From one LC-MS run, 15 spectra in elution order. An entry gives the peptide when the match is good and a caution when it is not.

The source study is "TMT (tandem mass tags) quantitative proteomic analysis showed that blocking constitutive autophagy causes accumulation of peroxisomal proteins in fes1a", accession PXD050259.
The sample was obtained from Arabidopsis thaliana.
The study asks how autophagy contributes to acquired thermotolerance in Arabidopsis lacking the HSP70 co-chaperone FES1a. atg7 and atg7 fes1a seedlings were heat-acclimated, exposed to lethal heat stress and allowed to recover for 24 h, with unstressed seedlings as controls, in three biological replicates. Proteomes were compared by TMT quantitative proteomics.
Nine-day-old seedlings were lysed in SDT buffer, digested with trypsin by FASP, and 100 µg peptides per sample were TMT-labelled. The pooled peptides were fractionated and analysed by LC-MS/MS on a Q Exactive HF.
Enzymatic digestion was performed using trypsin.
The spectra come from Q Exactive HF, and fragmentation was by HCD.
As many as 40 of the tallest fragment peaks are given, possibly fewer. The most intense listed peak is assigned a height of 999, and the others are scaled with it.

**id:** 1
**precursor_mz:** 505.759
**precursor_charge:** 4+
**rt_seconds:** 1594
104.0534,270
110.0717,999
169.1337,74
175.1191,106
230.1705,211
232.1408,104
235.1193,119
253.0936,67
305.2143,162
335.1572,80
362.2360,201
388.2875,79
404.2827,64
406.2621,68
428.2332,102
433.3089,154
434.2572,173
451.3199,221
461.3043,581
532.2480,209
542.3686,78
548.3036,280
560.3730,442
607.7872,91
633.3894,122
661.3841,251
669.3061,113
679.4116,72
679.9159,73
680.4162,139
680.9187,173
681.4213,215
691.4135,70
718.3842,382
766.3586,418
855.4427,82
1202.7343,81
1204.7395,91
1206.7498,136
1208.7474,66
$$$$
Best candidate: [+304.2071]-GVVMNPVDHPHGGGEGR as its M+1 isotope
ID confidence: highly likely, 95%
Measured neutral mass: 2019.007 Da (M+1 peak)
Residues the ladder does not order: P6-H9, G12-E15
Peaks accounted for: imm(H) (110.0717), b2 (461.3043), b3 (560.3730), y8 (766.3586), imm(M) (104.0534), y6 (532.2480), b1 (362.2360), tag ion (305.2143), a2 (433.3089), internal-HP (235.1193), y7 (669.3061), y1 (175.1191), y2 (232.1408), y12++ (607.7872), y7++ (335.1572), b4 (691.4135), internal-DH (253.0936)

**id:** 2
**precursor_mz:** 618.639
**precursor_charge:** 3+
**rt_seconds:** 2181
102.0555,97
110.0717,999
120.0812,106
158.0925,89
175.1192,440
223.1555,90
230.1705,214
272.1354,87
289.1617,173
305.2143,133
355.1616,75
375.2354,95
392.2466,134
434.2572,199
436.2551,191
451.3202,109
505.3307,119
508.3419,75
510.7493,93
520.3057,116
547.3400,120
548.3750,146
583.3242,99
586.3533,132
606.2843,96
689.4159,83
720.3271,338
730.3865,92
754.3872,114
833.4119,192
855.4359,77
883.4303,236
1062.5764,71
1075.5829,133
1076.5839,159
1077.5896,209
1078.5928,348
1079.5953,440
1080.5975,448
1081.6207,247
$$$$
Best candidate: [+304.2071]-MFNGEHINSTENR as its M+1 isotope
ID confidence: almost certain, 99%
Measured neutral mass: 1852.895 Da (M+1 peak)
Residues the ladder does not order: N3-G4, S9-E11
Peaks accounted for: imm(H) (110.0717), y1 (175.1192), y6 (720.3271), b5 (883.4303), y7 (833.4119), b1 (436.2551), y2 (289.1617), tag ion (305.2143), b4 (754.3872), imm(F) (120.0812), b2 (583.3242), imm(E) (102.0555), y5 (606.2843), b6++ (510.7493), y1-NH3 (158.0925), y2-NH3 (272.1354), a5 (855.4359)

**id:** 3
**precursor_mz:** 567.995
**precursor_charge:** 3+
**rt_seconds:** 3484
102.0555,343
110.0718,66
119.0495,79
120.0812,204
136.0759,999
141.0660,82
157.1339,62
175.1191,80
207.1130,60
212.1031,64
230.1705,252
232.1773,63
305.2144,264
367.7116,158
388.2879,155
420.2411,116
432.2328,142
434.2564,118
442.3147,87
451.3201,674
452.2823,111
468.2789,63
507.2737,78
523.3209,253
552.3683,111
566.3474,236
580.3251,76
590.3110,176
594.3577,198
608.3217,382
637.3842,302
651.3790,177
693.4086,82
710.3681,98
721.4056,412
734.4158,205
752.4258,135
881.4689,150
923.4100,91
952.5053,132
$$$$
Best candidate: [+304.2071]-FAAGTEAIAN[+0.9840]K[+304.2071]
ID confidence: almost certain, 99%
Protein's organism: Arabidopsis thaliana
Measured neutral mass: 1700.963 Da
Residues the ladder does not order: none
Peaks accounted for: y1 (451.3201), imm(E) (102.0555), y3 (637.3842), tag ion (305.2144), b2 (523.3209), y2 (566.3474), b5-H2O (734.4158), imm(F) (120.0812), b3 (594.3577), b4 (651.3790), b6 (881.4689), b5 (752.4258), b7 (952.5053), b1 (452.2823)

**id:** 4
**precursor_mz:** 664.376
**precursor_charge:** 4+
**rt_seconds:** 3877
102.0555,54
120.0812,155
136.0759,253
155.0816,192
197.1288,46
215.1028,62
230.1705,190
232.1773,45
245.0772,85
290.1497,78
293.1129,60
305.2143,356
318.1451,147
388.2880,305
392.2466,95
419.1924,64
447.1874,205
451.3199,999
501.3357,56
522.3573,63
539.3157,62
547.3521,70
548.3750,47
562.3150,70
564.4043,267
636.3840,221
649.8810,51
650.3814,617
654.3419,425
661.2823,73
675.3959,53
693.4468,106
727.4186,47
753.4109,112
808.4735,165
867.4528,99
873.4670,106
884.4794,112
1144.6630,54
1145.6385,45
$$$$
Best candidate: [+304.2071]-SFDVNK[+304.2071]PGYEVDEIK[+304.2071] as its M+2 isotope
ID confidence: almost certain, 99%
Measured neutral mass: 2653.475 Da (M+2 peak)
Residues the ladder does not order: P7-G8, Y9-E10
Peaks accounted for: y1 (451.3199), b6++ (650.3814), b3 (654.3419), tag ion (305.2143), y2 (564.4043), imm(Y) (136.0759), internal-PGYE (447.1874), internal-PG (155.0816), y4 (808.4735), imm(F) (120.0812), internal-PGY (318.1451), b4 (753.4109), y3 (693.4468), b10++ (873.4670), b5 (867.4528), b1 (392.2466), internal-DE (245.0772), internal-PGYEVD (661.2823), internal-NK[+304.2071] (547.3521), b2 (539.3157), internal-DV (215.1028), internal-YE (293.1129), imm(E) (102.0555), b8++ (727.4186)

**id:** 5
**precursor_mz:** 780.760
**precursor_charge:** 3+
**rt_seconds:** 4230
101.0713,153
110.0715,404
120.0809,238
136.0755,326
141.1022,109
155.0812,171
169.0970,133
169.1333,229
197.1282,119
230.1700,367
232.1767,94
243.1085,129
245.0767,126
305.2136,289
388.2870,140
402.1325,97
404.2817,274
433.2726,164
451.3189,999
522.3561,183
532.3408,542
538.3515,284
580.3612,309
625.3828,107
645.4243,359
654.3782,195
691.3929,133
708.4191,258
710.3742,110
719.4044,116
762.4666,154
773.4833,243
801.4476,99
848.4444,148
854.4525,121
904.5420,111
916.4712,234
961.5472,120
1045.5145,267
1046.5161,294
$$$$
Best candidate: [+304.2071]-GAVLQNQLDELDNSSK[+304.2071] as its M+1 isotope
ID confidence: more likely than not, 80%
Other candidates: [+304.2071]-GAVLQN[+0.9840]QLDELDNSSK[+304.2071] (less likely, 10%); [+304.2071]-GAVLQNQ[+0.9840]LDELDNSSK[+304.2071] (less likely, 5%)
The 1 Da shift has two readings: isotope or deamidation.
Measured neutral mass: 2339.258 Da (M+1 peak)
Peaks accounted for (first sequence): y1 (451.3189), b3 (532.3408), b4 (645.4243), tag ion (305.2136), y2 (538.3515), b5 (773.4833), b2 (433.2726), imm(Q) (101.0713), y5 (854.4525), y3 (625.3828)

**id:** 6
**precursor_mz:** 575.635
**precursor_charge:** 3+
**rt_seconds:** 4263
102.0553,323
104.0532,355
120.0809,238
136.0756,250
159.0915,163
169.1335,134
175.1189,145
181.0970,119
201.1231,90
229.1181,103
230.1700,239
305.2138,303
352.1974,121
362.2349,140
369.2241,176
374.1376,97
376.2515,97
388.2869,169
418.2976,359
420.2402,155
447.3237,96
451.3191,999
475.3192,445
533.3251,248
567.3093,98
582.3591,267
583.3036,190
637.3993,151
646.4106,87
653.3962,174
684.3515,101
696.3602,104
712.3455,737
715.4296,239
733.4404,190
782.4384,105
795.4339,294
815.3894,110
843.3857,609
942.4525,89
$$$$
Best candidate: [+304.2071]-YDEMVEAMK[+304.2071] as its M+1 isotope
ID confidence: almost certain, 98%
Measured neutral mass: 1723.883 Da (M+1 peak)
Residues the ladder does not order: Y1-D2
Peaks accounted for: y1 (451.3191), b3 (712.3455), b4 (843.3857), imm(M) (104.0532), imm(E) (102.0553), tag ion (305.2138), y2 (582.3591), imm(Y) (136.0756), b2 (583.3036), y3 (653.3962), a4 (815.3894), y4 (782.4384), internal-VE (229.1181), a3 (684.3515), internal-VE-CO (201.1231), b5 (942.4525)

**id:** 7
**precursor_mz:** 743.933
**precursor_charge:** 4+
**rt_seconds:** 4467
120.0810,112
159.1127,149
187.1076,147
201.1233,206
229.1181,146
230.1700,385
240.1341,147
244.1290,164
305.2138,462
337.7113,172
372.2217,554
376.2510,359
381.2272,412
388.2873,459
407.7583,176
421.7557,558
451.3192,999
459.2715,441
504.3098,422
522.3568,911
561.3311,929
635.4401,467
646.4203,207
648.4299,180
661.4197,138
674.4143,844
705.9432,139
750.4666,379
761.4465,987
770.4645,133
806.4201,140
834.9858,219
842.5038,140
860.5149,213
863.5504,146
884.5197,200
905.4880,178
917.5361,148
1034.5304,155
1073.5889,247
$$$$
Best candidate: [+304.2071]-AQGLSVGSSLVEEDK[+304.2071]LDLAK[+304.2071] as its M+1 isotope
ID confidence: almost certain, 99%
Measured neutral mass: 2971.703 Da (M+1 peak)
Residues the ladder does not order: S8-L10
Peaks accounted for: y1 (451.3192), b5 (761.4465), b3 (561.3311), y2 (522.3568), b4 (674.4143), y3 (635.4401), tag ion (305.2138), b2 (504.3098), y4 (750.4666), b1 (376.2510), b9-H2O (1073.5889), y9++ (834.9858), b6 (860.5149), a4 (646.4203), internal-LS (201.1233), y10++ (884.5197), y6++ (648.4299), internal-SVG (244.1290), internal-SV-CO (159.1127), b7 (917.5361), internal-SV (187.1076), y5 (863.5504), internal-VE (229.1181), b6-H2O (842.5038), internal-EEDK[+304.2071] (806.4201), y7++ (705.9432), internal-DK[+304.2071]L (661.4197), y8++ (770.4645)

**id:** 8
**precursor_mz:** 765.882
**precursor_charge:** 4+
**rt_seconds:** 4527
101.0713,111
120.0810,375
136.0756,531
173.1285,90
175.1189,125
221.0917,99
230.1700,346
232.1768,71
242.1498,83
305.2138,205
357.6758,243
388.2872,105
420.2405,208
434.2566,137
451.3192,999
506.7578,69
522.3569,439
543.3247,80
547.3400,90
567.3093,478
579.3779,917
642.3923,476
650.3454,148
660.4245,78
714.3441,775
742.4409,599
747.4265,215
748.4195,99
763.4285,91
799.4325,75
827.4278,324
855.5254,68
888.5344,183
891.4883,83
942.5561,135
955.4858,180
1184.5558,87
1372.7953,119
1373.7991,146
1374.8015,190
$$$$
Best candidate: [+304.2071]-DFM[+15.9949]IQGGDFTEGN[+0.9840]GTGGISIYGAK[+304.2071]
ID confidence: highly likely, 85%
Measured neutral mass: 3059.499 Da
Residues the ladder does not order: G6-D8, F9-I18
Peaks accounted for: y1 (451.3192), y3 (579.3779), b3 (714.3441), y4 (742.4409), imm(Y) (136.0756), b2 (567.3093), y2 (522.3569), imm(F) (120.0810), b4 (827.4278), b1 (420.2405), tag ion (305.2138), b5 (955.4858), b3-CH4SO (650.3454), y6 (942.5561), imm(Q) (101.0713), internal-YG (221.0917), b4-CH4SO (763.4285), b8 (1184.5558), internal-IQ (242.1498), b5-CH4SO (891.4883), a4 (799.4325), y5 (855.5254)

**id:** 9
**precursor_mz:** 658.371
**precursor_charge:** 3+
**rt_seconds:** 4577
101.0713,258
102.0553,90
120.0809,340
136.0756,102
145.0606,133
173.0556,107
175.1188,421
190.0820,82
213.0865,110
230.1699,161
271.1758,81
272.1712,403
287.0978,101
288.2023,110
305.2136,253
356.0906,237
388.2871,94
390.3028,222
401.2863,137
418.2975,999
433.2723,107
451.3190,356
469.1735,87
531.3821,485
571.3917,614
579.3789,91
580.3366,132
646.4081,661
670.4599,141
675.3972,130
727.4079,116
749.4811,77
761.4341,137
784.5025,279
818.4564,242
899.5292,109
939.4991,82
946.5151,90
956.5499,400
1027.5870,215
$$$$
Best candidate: [+304.2071]-ILDN[+0.9840]GQAGDNVGLLLR
ID confidence: almost certain, 99%
Measured neutral mass: 1972.091 Da
Residues the ladder does not order: G12-L13
Peaks accounted for: b1 (418.2975), b3 (646.4081), y5 (571.3917), b2 (531.3821), y1 (175.1188), y9 (956.5499), y7 (784.5025), imm(Q) (101.0713), tag ion (305.2136), b5 (818.4564), a1 (390.3028), y10 (1027.5870), y6 (670.4599), y3 (401.2863), b4 (761.4341), internal-N[+0.9840]G-CO (145.0606), y2 (288.2023), y8 (899.5292), internal-N[+0.9840]G (173.0556), internal-GDN (287.0978), b6 (946.5151), y2-NH3 (271.1758)

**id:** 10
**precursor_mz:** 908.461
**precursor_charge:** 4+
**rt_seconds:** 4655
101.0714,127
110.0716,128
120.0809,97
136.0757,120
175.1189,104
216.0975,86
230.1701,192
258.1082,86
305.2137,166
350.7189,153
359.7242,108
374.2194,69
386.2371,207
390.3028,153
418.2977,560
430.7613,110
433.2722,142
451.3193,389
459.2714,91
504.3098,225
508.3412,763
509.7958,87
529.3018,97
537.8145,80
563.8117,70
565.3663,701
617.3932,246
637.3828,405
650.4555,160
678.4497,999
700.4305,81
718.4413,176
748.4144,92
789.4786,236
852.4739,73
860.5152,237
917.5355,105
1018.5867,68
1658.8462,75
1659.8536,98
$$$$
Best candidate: [+304.2071]-QAITAAGTGC[+57.0215]MAALDAEHYLQEIGSQQ[+0.9840]GK[+304.2071] as its M+2 isotope
ID confidence: highly likely, 90%
Measured neutral mass: 3629.815 Da (M+2 peak)
Residues the ladder does not order: G9-G24, S25-Q26
Peaks accounted for: y2 (508.3412), y3 (637.3828), y1 (451.3193), b3 (617.3932), b6 (860.5152), b5 (789.4786), b2 (504.3098), b4 (718.4413), tag ion (305.2137), b1 (433.2722), imm(H) (110.0716), imm(Q) (101.0714), imm(Y) (136.0757), b7 (917.5355), y4-NH3 (748.4144), internal-SQ (216.0975), internal-QE (258.1082), b4-H2O (700.4305), y5 (852.4739), b8 (1018.5867)

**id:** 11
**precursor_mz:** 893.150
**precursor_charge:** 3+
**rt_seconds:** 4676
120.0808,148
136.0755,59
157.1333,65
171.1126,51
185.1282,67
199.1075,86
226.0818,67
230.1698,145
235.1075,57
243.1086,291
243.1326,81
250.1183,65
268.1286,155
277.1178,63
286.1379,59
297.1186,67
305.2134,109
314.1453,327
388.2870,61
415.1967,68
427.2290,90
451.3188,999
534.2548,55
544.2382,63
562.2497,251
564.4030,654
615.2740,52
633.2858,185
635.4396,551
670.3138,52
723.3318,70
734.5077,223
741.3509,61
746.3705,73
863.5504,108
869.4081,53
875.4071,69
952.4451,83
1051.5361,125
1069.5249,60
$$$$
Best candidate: NQALQDAGATVPTSFEALEVAIK[+304.2071]
ID confidence: almost certain, 99%
Measured neutral mass: 2676.428 Da
Residues the ladder does not order: N1-Q2, Q5-D6, G8-A9, T10-V11, P12-L18
Peaks accounted for: y1 (451.3188), y2 (564.4030), y3 (635.4396), b3 (314.1453), b2 (243.1086), internal-PTSFE (562.2497), y4 (734.5077), internal-PTSFEA (633.2858), internal-PTS-H2O (268.1286), imm(F) (120.0808), tag ion (305.2134), y5 (863.5504), b4 (427.2290), internal-PT (199.1075), b10-H2O (952.4451), internal-LE (243.1326), internal-AL (185.1282), b2-NH3 (226.0818), b3-NH3 (297.1186), internal-AL-CO (157.1333), internal-FE (277.1178), b7 (741.3509), b11 (1069.5249), internal-PTS (286.1379), internal-SF (235.1075), b9 (869.4081), b6 (670.3138), internal-VA (171.1126)

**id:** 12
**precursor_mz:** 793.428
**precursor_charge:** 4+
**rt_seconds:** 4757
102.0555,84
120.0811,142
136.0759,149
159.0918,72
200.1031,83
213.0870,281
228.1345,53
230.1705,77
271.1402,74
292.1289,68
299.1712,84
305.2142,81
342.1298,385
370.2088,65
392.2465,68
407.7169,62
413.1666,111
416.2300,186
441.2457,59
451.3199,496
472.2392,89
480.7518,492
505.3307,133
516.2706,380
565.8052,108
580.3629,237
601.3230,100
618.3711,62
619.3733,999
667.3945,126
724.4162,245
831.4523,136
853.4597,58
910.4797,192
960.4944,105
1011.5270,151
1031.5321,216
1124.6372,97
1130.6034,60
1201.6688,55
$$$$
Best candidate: [+304.2071]-SINPDEAVAYGAAVQAAILTGEGSEK[+304.2071] as its M+1 isotope
ID confidence: almost certain, 98%
Measured neutral mass: 3169.683 Da (M+1 peak)
Residues the ladder does not order: P4-D5, A9-L19
Peaks accounted for: b3 (619.3733), y1 (451.3199), internal-PDE (342.1298), internal-PD (213.0870), y4 (724.4162), y2 (580.3629), b7 (1031.5321), y6 (910.4797), y7 (1011.5270), imm(Y) (136.0759), b5 (831.4523), b2 (505.3307), y3 (667.3945), internal-PDEA (413.1666), b6 (960.4944), imm(E) (102.0555), internal-AVQ (299.1712), internal-QA (200.1031), tag ion (305.2142), internal-QAA (271.1402), internal-AYG (292.1289), b1 (392.2465), internal-AAVQ (370.2088), b8 (1130.6034), y5 (853.4597), internal-IN (228.1345)

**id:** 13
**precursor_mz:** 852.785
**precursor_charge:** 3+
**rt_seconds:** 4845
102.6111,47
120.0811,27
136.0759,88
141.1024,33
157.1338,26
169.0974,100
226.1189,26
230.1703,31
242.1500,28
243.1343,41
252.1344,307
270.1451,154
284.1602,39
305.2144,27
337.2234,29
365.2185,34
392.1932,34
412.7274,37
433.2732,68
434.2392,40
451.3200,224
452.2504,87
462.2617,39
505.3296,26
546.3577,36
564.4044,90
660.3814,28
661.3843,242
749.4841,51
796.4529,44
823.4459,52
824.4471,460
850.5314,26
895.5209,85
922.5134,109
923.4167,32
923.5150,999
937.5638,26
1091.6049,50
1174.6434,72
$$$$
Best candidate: SGETEDTFIADLAVGLSTGQIK[+304.2071]
ID confidence: highly likely, 90%
Measured neutral mass: 2555.333 Da
Residues the ladder does not order: S1-T4, E5-L16, G19-Q20
Peaks accounted for: y1 (451.3200), y2 (564.4044), y4 (749.4841), y18++ (1091.6049), imm(F) (120.0811), tag ion (305.2144), y6 (937.5638), y5 (850.5314)

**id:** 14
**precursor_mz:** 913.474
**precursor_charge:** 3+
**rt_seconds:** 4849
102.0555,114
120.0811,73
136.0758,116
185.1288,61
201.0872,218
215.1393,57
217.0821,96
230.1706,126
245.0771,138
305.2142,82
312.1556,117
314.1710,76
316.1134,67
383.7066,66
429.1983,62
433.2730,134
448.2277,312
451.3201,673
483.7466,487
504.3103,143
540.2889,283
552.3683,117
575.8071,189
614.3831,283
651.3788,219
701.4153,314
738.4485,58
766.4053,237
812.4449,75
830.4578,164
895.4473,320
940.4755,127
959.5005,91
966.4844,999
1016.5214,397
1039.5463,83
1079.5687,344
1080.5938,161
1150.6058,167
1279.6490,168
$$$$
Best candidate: [+304.2071]-QAFDEAIAELDTLGEESYK[+304.2071] as its M+1 isotope
ID confidence: almost certain, 99%
Measured neutral mass: 2737.400 Da (M+1 peak)
Residues the ladder does not order: L10-L13
Peaks accounted for: b6 (966.4844), y1 (451.3201), y6 (1016.5214), b7 (1079.5687), b5 (895.4473), y3 (701.4153), y2 (614.3831), b4 (766.4053), b3 (651.3788), internal-EA (201.0872), b9 (1279.6490), b8 (1150.6058), y4 (830.4578), b2 (504.3103), internal-DE (245.0771), b1 (433.2730), imm(Y) (136.0758), imm(E) (102.0555), internal-DT (217.0821), y5 (959.5005), tag ion (305.2142), internal-EAI (314.1710), y4-H2O (812.4449), imm(F) (120.0811), internal-DEA (316.1134), internal-DEAI (429.1983), internal-AI (185.1288), internal-TL (215.1393)

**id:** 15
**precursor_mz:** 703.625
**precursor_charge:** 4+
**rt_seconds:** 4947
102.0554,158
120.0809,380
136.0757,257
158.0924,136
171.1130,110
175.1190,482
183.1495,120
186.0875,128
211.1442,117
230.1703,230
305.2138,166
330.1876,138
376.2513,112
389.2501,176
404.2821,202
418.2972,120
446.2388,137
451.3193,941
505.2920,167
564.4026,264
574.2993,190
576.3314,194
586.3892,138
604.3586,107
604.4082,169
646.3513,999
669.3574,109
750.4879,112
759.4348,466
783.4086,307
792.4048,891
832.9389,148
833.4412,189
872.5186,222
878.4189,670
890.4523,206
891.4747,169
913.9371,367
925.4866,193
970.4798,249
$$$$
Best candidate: [+304.2071]-AEATDVANAVLDGSDAILLGAETLR, carrying a sodium ion in place of a proton (+21.982 Da) at an undetermined site
ID confidence: highly likely, 90%
Measured neutral mass: 2810.471 Da
Peaks accounted for: y6 (646.3513), b5 (792.4048), y1 (175.1190), y7 (759.4348), y15++ (783.4086), y8 (872.5186), b3 (576.3314), y18++ (925.4866), y16++ iso1 (833.4412), y3 (389.2501), b6 (891.4747), b2 (505.2920), tag ion (305.2138), imm(E) (102.0554), y16++ (832.9389), y1-NH3 (158.0924), internal-AN (186.0875), b1 (376.2513), internal-VA (171.1130)